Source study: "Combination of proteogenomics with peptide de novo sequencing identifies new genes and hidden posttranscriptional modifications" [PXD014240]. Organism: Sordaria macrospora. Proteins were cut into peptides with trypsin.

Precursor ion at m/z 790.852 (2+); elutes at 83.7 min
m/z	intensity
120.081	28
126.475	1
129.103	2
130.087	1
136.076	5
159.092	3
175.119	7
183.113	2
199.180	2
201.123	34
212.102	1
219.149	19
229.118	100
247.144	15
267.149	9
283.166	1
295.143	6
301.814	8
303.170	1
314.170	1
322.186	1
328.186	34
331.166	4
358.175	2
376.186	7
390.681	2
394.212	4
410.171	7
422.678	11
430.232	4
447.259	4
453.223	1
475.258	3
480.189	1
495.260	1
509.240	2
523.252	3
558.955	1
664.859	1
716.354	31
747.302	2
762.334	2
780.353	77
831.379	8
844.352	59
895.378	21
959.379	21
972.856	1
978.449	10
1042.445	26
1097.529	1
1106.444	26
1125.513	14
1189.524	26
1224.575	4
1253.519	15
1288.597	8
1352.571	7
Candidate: VEVFFDPM[+15.9949]M[+15.9949]MFR (0.75); alternatively VEVFFDPM[+15.9949]MM[+15.9949]FR (0.10); alternatively VEVFFDPMM[+15.9949]M[+15.9949]FR (0.10)
The doubt is over which residue is modified.
Protein: Pathogen-related protein (SMACR_04517, A0A8S8ZL41) | Residues: 221-232 | Measured neutral mass: 1579.689 Da
Labelled peaks for the leading candidate:
120.081	28	immonium F
126.475	1	?
129.103	2	?
130.087	1	?
136.076	5	?
159.092	3	?
175.119	7	y1
183.113	2	?
199.180	2	?
201.123	34	a2
212.102	1	?
219.149	19	VF-CO internal
229.118	100	b2
247.144	15	VF internal
267.149	9	FF-CO internal
283.166	1	?
295.143	6	FF internal
301.814	8	?
303.170	1	?
314.170	1	?
322.186	1	y2
328.186	34	b3
331.166	4	?
358.175	2	EVF-H2O internal
376.186	7	EVF internal
390.681	2	y6-CH4SO++
394.212	4	VFF internal
410.171	7	FFD internal
422.678	11	y6++
430.232	4	?
447.259	4	a4
453.223	1	y3
475.258	3	b4
480.189	1	y7++
495.260	1	?
509.240	2	VFFD internal
523.252	3	EVFF internal
558.955	1	?
664.859	1	?
716.354	31	?
747.302	2	y5
762.334	2	?
780.353	77	y6-CH4SO
831.379	8	?
844.352	59	y6
895.378	21	y7-CH4SO
959.379	21	y7
972.856	1	?
978.449	10	?
1042.445	26	y8-CH4SO
1097.529	1	?
1106.444	26	y8
1125.513	14	?
1189.524	26	?
1224.575	4	?
1253.519	15	y9
1288.597	8	?
1352.571	7	y10